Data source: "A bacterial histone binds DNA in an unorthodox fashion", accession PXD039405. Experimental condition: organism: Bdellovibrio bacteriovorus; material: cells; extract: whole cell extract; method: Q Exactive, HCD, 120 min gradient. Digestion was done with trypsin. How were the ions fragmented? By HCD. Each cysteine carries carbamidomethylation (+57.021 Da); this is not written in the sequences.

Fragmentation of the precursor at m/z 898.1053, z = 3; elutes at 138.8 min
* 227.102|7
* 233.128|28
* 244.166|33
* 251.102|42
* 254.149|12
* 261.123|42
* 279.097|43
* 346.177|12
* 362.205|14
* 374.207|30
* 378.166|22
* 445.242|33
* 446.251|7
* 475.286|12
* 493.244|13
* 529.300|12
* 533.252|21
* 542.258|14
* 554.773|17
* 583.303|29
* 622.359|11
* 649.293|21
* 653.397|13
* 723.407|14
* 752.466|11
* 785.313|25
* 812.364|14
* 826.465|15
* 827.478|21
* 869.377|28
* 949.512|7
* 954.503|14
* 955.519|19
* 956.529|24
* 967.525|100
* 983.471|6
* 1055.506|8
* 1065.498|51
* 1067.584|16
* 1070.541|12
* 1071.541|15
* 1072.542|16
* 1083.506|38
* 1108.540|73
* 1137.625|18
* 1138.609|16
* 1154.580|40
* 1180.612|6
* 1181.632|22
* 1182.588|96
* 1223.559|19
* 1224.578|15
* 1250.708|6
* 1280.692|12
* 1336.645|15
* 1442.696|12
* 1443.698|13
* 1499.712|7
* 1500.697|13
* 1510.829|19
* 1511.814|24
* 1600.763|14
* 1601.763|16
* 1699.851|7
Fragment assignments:
- a2, 251.10
- b2, 279.10
- b3, 378.17
- y10++, 554.77
- y7, 785.31
- y10, 1108.54
- y11, 1223.56
- y12, 1336.65
- y13, 1499.71
- y14, 1600.76
- y14 isotope, 1601.76
- y15, 1699.85
Match: DYVMNSIGIVTYLDPIIGHDEGDR
Match probability: 90%
Other candidates: none
Modified residues: none
Explained intensity: 21%
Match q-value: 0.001
Protein: Aspartate ammonia-lyase (B9G79_04945, A0A1Z3N6C4)
Residues: 403-426
Looks chimeric with: RFDTEYGLTVPYLAVPFTFLNTK (3+, m/z 898.14): y3 362.21, y4 475.29, y5 622.36, b5 649.29, y6 723.41, b7 869.38, y8 967.53, b9 1083.51, y10 1137.63, y11 1250.71, b12 1442.70, y13 1510.83